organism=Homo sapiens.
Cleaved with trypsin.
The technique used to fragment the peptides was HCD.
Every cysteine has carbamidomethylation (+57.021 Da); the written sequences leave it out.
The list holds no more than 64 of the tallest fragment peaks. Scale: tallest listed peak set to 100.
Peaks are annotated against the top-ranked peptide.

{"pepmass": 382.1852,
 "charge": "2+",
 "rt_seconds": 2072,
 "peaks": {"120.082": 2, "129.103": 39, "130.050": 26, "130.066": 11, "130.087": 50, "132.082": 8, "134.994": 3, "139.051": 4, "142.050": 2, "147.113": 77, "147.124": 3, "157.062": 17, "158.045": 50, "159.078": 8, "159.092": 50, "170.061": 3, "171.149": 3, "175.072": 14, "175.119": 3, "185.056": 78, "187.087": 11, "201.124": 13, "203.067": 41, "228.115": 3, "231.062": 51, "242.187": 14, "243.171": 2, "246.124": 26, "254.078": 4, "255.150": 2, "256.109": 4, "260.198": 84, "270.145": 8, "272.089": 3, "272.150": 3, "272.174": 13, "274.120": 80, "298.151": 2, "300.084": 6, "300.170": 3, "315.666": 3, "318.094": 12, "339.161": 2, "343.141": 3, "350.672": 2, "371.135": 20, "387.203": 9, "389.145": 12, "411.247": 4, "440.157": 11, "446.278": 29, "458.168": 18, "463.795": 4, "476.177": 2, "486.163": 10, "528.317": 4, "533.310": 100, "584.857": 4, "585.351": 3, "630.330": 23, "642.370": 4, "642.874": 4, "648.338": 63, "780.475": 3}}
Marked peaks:
129.103  y1-H2O
130.087  y1-NH3
147.113  y1
159.092  imm W
203.067  a2
231.062  b2
242.187  y2-H2O
243.171  y2-NH3
246.124  int SW-CO
256.109  int SW-H2O
260.198  y2
272.174  int WL-CO
274.120  int SW
300.084  b3-H2O
300.170  int WL
315.666  y5-H2O^2
318.094  b3
371.135  int DSW-H2O
387.203  int SWL
389.145  int DSW
446.278  y3
486.163  b4-H2O
533.310  y4
630.330  y5-H2O
648.338  y5
Plausible peptides: {"DDSWLK": "99%"}
Error: +1.3 ppm; Order not shown by the fragments: none